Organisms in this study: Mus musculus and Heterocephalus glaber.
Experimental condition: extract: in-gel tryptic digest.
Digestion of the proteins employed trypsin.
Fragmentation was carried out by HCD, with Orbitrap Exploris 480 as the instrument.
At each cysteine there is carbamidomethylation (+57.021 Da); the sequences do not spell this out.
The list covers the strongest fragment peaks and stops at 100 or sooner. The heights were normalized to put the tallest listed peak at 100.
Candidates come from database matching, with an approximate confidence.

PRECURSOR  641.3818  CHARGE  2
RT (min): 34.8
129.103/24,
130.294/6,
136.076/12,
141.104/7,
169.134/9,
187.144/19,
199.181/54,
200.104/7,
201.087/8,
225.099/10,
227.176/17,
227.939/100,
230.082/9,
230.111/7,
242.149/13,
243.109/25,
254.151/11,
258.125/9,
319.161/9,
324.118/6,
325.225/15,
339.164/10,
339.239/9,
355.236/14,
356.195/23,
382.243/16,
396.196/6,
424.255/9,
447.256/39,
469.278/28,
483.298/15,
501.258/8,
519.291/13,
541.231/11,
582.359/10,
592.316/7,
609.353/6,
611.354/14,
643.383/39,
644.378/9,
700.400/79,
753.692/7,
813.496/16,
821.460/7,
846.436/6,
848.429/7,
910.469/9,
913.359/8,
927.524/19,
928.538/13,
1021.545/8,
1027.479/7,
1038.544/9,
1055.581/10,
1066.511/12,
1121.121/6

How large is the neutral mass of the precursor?
1280.749 Da, where the mass equals 2 times (m/z − 1.00728).

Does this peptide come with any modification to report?
No, none.

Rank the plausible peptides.
LIQNLGPVKTQA
ID confidence: high
Other candidates: -

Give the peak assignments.
- 199.181: a2+
- 200.104: y2-H2O+
- 201.087: y2-NH3+
- 227.176: b2+
- 242.149: internal IQ
- 243.109: internal QN
- 254.151: internal GPV
- 319.161: y3+
- 325.225: internal PVK
- 355.236: b3+
- 356.195: internal IQN
- 382.243: internal GPVK
- 447.256: y4+
- 469.278: b4+
- 519.291: y10-H2O++
- 582.359: b5+
- 643.383: y6+
- 700.400: y7+
- 813.496: y8+
- 927.524: y9+
- 1038.544: y10-NH3+
- 1055.581: y10+

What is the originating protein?
Inositol polyphosphate 1-phosphatase (Inpp1, P49442, Mus musculus), residues 385 to 396.